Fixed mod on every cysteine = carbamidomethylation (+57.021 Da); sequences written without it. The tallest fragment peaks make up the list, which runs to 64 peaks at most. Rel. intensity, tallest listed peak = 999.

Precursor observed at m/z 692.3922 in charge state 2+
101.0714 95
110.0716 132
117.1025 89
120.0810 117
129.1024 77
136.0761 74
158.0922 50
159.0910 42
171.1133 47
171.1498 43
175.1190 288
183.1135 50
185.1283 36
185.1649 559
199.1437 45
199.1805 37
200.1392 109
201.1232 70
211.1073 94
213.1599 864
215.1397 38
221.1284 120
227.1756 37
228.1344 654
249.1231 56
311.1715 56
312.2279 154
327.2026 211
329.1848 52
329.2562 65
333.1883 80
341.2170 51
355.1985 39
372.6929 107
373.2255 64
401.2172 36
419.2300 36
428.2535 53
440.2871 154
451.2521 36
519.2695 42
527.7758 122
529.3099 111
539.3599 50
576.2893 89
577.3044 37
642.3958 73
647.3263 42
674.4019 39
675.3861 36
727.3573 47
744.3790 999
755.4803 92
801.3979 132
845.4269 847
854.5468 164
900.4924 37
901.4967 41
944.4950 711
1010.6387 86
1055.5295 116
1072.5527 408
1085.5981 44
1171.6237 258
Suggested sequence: LVVQVTPAGWSAR
Conf.: near certain
Competing matches: none
Modified residues: none | Precursor error: +2.0 ppm | Intensity explained: 78% | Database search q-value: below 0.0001 | Neutral mass: 1382.770 Da | Residues the ladder does not order: L1-V2, S11-A12
Identified fragments:
  101.07 imm Q
  158.09 y1-NH3
  159.09 imm W
  171.15 int. VV-CO
  175.12 y1
  183.11 int. VT-H2O
  185.16 a2
  199.14 int. VV
  200.14 int. VQ-CO
  201.12 int. VT
  213.16 b2
  228.13 int. VQ
  311.17 int. QVT-H2O
  312.23 b3
  327.20 int. VVQ
  329.18 int. QVT
  333.19 y3
  372.69 y7(2+)
  428.25 int. VQVT
  440.29 b4
  519.27 y4
  527.78 y10-H2O(2+)
  539.36 b5
  576.29 y5
  577.30 y11-H2O(2+)
  647.33 y6
  727.36 y7-NH3
  744.38 y7
  845.43 y8
  944.50 y9
  1055.53 y10-NH3
  1072.55 y10
  1171.62 y11

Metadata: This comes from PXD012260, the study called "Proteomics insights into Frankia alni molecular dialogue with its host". Taxonomy: Frankia alni ACN14a. Sample conditions: strain: ACN14a. Protein cleavage by trypsin. Measurements were performed with Q Exactive as the instrument.